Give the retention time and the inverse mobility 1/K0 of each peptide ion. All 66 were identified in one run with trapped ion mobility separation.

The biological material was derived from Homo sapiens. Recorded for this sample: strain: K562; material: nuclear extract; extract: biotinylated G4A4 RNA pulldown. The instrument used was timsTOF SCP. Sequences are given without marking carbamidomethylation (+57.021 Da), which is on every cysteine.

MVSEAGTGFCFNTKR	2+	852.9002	21.1	1.134
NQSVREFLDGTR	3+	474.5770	21.6	0.717
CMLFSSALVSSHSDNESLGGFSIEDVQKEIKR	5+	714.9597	35.6	0.963
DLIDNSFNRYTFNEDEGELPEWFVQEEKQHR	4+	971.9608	38.0	1.049
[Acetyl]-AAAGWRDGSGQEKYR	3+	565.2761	16.1	0.827
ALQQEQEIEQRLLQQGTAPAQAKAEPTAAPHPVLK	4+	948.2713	26.8	1.127
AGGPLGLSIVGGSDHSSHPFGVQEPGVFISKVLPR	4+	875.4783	36.5	1.109
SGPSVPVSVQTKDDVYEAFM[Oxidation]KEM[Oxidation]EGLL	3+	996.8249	38.3	1.012
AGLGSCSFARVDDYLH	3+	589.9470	28.9	0.836
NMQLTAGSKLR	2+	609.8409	15.3	0.949
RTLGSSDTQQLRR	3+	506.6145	9.7	0.797
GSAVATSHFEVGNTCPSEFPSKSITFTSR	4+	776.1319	25.9	1.003
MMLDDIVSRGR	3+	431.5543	25.7	0.756
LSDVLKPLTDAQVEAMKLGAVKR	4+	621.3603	30.6	0.894
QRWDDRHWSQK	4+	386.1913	12.6	0.687
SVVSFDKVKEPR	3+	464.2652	16.0	0.797
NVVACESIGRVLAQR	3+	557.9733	25.0	0.862
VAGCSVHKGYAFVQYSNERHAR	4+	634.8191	14.1	0.866
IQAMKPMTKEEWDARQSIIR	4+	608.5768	21.2	0.883
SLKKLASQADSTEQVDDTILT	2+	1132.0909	23.6	1.211
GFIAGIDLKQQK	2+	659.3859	23.3	1.000
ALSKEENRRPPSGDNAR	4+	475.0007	6.7	0.808
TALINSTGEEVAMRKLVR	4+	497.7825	24.7	0.802
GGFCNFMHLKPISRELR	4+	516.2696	25.9	0.804
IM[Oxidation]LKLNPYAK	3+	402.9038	21.6	0.755
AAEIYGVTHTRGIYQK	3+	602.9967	17.0	0.872
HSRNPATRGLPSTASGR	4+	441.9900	8.3	0.797
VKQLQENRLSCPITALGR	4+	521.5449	20.7	0.778
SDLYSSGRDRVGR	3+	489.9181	12.2	0.788
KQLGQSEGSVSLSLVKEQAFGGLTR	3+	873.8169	28.8	1.113
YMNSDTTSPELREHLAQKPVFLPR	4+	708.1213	23.6	0.960
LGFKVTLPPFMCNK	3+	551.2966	35.8	0.780
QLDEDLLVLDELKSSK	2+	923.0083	34.2	1.193
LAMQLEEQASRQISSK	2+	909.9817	22.6	1.141
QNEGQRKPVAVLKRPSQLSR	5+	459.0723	11.7	0.802
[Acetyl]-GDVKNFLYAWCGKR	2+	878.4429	35.6	1.102
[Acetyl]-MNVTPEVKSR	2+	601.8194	18.2	0.926
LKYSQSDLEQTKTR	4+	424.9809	13.1	0.760
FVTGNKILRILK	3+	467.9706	23.9	0.764
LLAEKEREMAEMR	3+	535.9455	17.1	0.816
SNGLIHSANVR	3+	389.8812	12.3	0.724
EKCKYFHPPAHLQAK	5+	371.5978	12.2	0.713
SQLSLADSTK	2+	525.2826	15.9	0.853
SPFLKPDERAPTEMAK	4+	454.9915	17.4	0.797
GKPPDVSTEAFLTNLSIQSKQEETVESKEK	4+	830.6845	28.4	1.022
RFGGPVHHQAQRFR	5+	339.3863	8.2	0.663
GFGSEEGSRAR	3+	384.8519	8.6	0.695
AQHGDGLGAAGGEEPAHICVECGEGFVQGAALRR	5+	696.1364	24.9	0.967
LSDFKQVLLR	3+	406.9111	24.7	0.739
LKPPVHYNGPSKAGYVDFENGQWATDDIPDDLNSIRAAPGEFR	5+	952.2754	33.2	1.161
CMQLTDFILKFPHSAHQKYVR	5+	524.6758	30.2	0.822
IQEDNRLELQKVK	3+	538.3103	14.8	0.824
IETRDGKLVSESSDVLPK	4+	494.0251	18.6	0.858
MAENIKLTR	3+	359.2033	15.2	0.736
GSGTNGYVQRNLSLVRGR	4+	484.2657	18.9	0.763
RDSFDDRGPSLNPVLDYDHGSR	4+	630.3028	22.9	0.896
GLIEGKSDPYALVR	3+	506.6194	23.7	0.796
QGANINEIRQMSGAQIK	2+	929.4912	22.0	1.129
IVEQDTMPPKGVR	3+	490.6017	13.2	0.821
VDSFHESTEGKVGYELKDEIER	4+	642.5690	22.3	0.906
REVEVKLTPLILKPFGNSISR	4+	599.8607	29.9	0.915
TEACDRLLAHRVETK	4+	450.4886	13.2	0.733
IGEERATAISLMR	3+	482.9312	21.7	0.768
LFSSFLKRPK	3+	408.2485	20.4	0.722
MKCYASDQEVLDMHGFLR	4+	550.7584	28.3	0.830
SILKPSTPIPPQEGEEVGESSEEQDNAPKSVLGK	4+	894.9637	22.6	1.009